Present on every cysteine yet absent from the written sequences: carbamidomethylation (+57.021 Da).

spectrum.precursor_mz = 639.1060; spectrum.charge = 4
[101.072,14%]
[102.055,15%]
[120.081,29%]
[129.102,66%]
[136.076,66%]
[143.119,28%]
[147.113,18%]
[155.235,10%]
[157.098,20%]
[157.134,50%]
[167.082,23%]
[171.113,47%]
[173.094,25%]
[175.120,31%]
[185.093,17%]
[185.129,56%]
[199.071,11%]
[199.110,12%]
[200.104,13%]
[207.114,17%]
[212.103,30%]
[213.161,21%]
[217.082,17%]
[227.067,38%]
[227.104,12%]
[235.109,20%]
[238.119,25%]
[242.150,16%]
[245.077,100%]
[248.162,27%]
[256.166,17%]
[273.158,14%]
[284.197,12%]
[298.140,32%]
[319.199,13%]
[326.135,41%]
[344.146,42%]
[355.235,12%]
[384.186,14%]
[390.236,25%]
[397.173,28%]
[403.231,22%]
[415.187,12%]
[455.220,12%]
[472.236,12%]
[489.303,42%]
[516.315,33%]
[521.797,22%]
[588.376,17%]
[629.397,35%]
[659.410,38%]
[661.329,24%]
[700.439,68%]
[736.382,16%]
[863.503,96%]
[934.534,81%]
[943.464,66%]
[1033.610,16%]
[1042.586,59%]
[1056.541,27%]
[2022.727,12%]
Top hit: KFVGDNPNAIVAIATPSAQAVVAATK (prob. 90%)
Mods: none | Formula: C114H189N31O35 | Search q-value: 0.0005 | From protein: ABC transporter substrate-binding protein (H16_A1399, Q0KBT6)
Peak labels:
ion	m/z
y1	147.113
y2	248.162
y3	319.199
y4	390.236
y5	489.303
y6	588.376
y7	659.410
y11	1042.586
y11^2+	521.797
b6	661.329
b9	943.464
b9^2+	472.236
b10	1056.541
y1-18	129.102
int. VAA	242.150
int. AIA	256.166
int. AIV	284.197
int. AIVA	355.235
int. PSAQ	384.186
imm Q	101.072
imm F	120.081

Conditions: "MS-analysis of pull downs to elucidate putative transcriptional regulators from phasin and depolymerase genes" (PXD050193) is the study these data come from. The origin of the sample is Cupriavidus necator H16. Sample conditions: strain: Re2058/pCB113 (derived from H16); material: promoter pull-down eluate from crude protein extract; medium: mineral salts medium with canola oil and urea; treatment: promoter DNA pull-down. Digested with trypsin. The measurements were made on Q Exactive HF. Where isotope peaks gave a fragment's charge, it was converted to its singly charged m/z.